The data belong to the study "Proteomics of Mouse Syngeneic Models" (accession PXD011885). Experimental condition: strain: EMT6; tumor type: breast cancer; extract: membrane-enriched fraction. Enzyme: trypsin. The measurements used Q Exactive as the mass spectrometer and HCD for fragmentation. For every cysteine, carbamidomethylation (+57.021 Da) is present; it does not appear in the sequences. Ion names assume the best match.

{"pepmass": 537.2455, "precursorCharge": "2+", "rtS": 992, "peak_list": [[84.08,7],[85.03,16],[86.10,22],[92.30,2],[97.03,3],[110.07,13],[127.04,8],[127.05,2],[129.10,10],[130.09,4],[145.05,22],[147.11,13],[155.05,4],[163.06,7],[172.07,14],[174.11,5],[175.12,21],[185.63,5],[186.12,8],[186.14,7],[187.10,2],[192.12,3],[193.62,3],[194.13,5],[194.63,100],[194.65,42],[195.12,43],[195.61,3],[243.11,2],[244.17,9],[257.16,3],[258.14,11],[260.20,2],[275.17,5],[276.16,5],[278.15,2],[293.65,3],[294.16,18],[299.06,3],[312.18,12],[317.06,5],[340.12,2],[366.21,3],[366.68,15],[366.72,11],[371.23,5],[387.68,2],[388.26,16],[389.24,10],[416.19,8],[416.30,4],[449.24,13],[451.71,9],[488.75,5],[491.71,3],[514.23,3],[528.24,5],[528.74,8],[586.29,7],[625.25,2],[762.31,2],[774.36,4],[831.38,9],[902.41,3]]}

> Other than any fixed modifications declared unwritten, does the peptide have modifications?
None.

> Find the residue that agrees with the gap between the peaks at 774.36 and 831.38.
The peaks are 57.02 apart, matching glycine (G) with residue mass 57.02.

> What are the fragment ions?
y1 175.12, y2 312.18, y3 449.24, y4 586.29, y6 774.36, y6^2 387.68, y7 831.38, y7^2 416.19, y8 902.41, y8^2 451.71, b2 172.07, b3 243.11, b7 625.25, b8 762.31, b2-NH3 155.05, b5-NH3 340.12, precursor-H2O^2 528.24, precursor-NH3^2 528.74, immonium H 110.07

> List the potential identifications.
1. GNAGGMHHHR (99%)